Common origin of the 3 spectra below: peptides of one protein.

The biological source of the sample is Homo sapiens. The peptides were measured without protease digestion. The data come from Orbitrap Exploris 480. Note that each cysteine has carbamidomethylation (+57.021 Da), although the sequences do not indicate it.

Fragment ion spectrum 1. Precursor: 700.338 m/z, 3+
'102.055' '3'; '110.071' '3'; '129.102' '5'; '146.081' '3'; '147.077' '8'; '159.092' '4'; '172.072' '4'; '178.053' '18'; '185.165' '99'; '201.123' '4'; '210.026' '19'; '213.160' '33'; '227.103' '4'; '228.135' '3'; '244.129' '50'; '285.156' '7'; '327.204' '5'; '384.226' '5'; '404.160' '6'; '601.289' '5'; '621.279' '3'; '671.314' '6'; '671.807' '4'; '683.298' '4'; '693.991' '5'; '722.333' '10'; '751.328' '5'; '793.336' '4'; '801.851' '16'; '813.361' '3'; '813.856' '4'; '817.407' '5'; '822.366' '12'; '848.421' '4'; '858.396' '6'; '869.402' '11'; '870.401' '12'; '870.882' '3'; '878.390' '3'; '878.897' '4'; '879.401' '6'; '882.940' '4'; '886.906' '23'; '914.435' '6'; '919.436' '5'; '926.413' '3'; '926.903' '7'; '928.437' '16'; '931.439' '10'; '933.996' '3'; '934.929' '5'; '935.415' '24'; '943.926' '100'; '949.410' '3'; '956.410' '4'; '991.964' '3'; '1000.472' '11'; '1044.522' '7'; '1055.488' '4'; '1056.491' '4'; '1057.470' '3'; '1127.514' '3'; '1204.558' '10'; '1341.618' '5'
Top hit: VINGITCHCINGRLSCPQ (secure, 99%)
Peak assignments:
| m/z | ion |
|---|---|
| 147.08 | y1 |
| 244.13 | y2 |
| 404.16 | y3 |
| 817.41 | y7 |
| 931.44 | y8 |
| 1044.52 | y9 |
| 1204.56 | y10 |
| 1341.62 | y11 |
| 671.31 | y11²⁺ |
| 751.33 | y12²⁺ |
| 801.85 | y13²⁺ |
| 858.40 | y14²⁺ |
| 886.91 | y15²⁺ |
| 943.93 | y16²⁺ |
| 1000.47 | y17²⁺ |
| 213.16 | b2 |
| 327.20 | b3 |
| 384.23 | b4 |
| 1055.49 | b9 |
| 848.42 | b15²⁺ |
| 928.44 | b16²⁺ |
| 227.10 | y2-NH3 |
| 793.34 | y13-NH3²⁺ |
| 878.39 | y15-NH3²⁺ |
| 934.93 | y16-H2O²⁺ |
| 935.42 | y16-NH3²⁺ |
| 991.96 | y17-NH3²⁺ |
| 919.44 | b16-H2O²⁺ |
| 185.17 | a2 |
| 172.07 | int(NG) |
| 201.12 | int(LS) |
| 228.14 | int(IN) |
| 285.16 | int(ING) |
| 110.07 | imm(H) |
| 878.90 | y15-NH3²⁺ iso1 |
| 879.40 | y15-NH3²⁺ iso2 |
| 1056.49 | b9 iso1 |

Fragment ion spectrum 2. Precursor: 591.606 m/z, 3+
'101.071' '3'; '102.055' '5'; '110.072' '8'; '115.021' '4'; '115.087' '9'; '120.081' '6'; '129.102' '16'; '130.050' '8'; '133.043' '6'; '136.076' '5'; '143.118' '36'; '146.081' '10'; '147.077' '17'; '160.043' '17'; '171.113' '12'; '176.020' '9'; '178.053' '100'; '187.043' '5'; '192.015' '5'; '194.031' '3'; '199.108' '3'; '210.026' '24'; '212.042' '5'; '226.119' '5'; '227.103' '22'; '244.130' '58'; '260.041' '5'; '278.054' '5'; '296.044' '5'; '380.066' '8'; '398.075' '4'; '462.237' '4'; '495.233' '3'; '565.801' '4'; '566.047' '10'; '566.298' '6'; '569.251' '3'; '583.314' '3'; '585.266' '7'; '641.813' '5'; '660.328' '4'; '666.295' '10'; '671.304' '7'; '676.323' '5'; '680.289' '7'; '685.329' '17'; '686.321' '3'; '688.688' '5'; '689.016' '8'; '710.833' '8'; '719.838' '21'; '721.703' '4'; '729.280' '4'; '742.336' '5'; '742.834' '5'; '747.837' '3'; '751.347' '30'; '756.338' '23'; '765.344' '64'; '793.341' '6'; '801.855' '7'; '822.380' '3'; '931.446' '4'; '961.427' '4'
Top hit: GITCHCINGRLSCPQ (secure, 99%)
Peak assignments:
| m/z | ion |
|---|---|
| 147.08 | y1 |
| 244.13 | y2 |
| 931.45 | y8 |
| 801.86 | y13²⁺ |
| 171.11 | b2 |
| 569.25 | b5 |
| 729.28 | b6 |
| 585.27 | b10²⁺ |
| 641.81 | b11²⁺ |
| 685.33 | b12²⁺ |
| 765.34 | b13²⁺ |
| 130.05 | y1-NH3 |
| 226.12 | y2-H2O |
| 227.10 | y2-NH3 |
| 793.34 | y13-NH3²⁺ |
| 676.32 | b12-H2O²⁺ |
| 756.34 | b13-H2O²⁺ |
| 143.12 | a2 |
| 101.07 | imm(Q) |
| 110.07 | imm(H) |
| 133.04 | imm(C(cam)) |

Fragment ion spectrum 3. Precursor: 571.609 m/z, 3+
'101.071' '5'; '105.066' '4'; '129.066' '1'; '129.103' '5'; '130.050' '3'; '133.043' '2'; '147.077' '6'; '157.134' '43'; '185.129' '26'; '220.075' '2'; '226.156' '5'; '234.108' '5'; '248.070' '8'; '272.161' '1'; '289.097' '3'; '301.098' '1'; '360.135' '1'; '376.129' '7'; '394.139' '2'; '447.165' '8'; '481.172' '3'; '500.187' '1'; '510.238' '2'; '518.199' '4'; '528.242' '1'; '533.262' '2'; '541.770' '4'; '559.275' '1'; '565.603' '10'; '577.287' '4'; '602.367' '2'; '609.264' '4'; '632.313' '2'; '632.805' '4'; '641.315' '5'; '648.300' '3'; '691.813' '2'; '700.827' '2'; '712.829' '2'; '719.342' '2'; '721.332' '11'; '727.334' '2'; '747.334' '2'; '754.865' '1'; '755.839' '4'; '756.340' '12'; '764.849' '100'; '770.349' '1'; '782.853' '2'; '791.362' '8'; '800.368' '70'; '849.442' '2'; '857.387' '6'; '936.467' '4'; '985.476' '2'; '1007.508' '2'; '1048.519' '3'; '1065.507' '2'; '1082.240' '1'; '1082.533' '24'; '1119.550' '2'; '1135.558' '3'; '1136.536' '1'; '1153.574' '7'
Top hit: LASCQAPKTFKSCSQ (secure, 99%)
Peak assignments:
| m/z | ion |
|---|---|
| 147.08 | y1 |
| 234.11 | y2 |
| 394.14 | y3 |
| 481.17 | y4 |
| 609.26 | y5 |
| 756.34 | y6 |
| 857.39 | y7 |
| 985.48 | y8 |
| 1082.53 | y9 |
| 541.77 | y9²⁺ |
| 1153.57 | y10 |
| 577.29 | y10²⁺ |
| 641.32 | y11²⁺ |
| 721.33 | y12²⁺ |
| 764.85 | y13²⁺ |
| 510.24 | y13³⁺ |
| 800.37 | y14²⁺ |
| 185.13 | b2 |
| 272.16 | b3 |
| 129.07 | y1-H2O |
| 130.05 | y1-NH3 |
| 376.13 | y3-H2O |
| 1065.51 | y9-NH3 |
| 533.26 | y9-NH3²⁺ |
| 1135.56 | y10-H2O |
| 1136.54 | y10-NH3 |
| 632.31 | y11-H2O²⁺ |
| 632.81 | y11-NH3²⁺ |
| 755.84 | y13-H2O²⁺ |
| 791.36 | y14-H2O²⁺ |
| 157.13 | a2 |
| 565.60 | p-H2O³⁺ |
| 220.08 | int(SC-CO) |
| 226.16 | int(PK) |
| 248.07 | int(SC) |
| 289.10 | int(CQ) |
| 360.14 | int(CQA) |
| 447.17 | int(ASCQ) |
| 602.37 | int(PKTFK) |
| 101.07 | imm(Q) |
| 133.04 | imm(C(cam)) |

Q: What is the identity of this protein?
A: Mucin-6 (MUC6, Q6W4X9).